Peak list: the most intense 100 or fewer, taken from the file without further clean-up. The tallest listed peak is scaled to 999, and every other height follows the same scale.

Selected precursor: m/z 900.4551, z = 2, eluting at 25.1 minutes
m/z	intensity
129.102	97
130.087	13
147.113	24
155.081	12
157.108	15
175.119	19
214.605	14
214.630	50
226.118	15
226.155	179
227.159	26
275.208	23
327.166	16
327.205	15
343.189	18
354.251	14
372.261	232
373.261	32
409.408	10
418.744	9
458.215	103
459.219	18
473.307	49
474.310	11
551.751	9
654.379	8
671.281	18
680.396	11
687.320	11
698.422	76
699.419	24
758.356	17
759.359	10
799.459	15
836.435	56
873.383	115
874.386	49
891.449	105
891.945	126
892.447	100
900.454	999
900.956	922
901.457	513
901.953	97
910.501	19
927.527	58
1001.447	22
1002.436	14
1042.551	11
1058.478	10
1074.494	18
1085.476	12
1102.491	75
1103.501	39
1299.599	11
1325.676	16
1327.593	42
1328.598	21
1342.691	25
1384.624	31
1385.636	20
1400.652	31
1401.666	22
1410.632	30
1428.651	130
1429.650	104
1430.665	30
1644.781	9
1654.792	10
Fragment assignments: 147.11 -> y1, 275.21 -> y2, 372.26 -> y3, 473.31 -> y4, 698.42 -> y7, 799.46 -> y8, 927.53 -> y9, 1042.55 -> y10, 1342.69 -> y13, 343.19 -> b2, 458.22 -> b3, 687.32 -> b5, 758.36 -> b6, 873.38 -> b7, 1001.45 -> b8, 1102.49 -> b9, 551.75 -> b9++, 1327.59 -> b12, 1428.65 -> b13, 129.10 -> y1-H2O, 130.09 -> y1-NH3, 354.25 -> y3-H2O, 910.50 -> y9-NH3, 1325.68 -> y13-NH3, 1085.48 -> b9-NH3, 1410.63 -> b13-H2O, 1074.49 -> a9, 1299.60 -> a12, 1400.65 -> a13, 891.45 -> prec-H2O++, 891.95 -> prec-NH3++, 900.45 -> prec++, 155.08 -> int PG, 226.12 -> int PGA, 226.16 -> int PK, 327.17 -> int QTP, 327.21 -> int TPK, 227.16 -> int PK 13C, 373.26 -> y3 13C, 459.22 -> b3 13C, 474.31 -> y4 13C, 759.36 -> b6 13C, 874.39 -> b7 13C, 892.45 -> prec-NH3++ 13C, 900.96 -> prec++ 13C, 901.46 -> prec++ 13C2, 901.95 -> prec++ 13C3, 1103.50 -> b9 13C, 1328.60 -> b12 13C, 1401.67 -> a13 13C, 1429.65 -> b13 13C, 1430.67 -> b13 13C2
ID: RWDQTADQTPGATPKK
Probability: 99%
Mods: none
Formula: C77H122N24O26
Calculated mass: 1798.8962 Da
Precursor mass error: -0.3 ppm
Cleavages seen: 11 of 15
Protein: Splicing factor 3B subunit 1 (Sf3b1, Q99NB9)
Order not shown by the fragments: R1-W2, Q4-T5, P10-A12

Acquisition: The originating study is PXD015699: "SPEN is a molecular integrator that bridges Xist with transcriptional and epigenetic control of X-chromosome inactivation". Species of origin: Mus musculus. Conditions of this sample: material: nuclear extract; extract: GFP-trap immunoprecipitate. Proteins were digested with trypsin. Tandem mass spectra were obtained on Q Exactive HF-X by means of HCD fragmentation.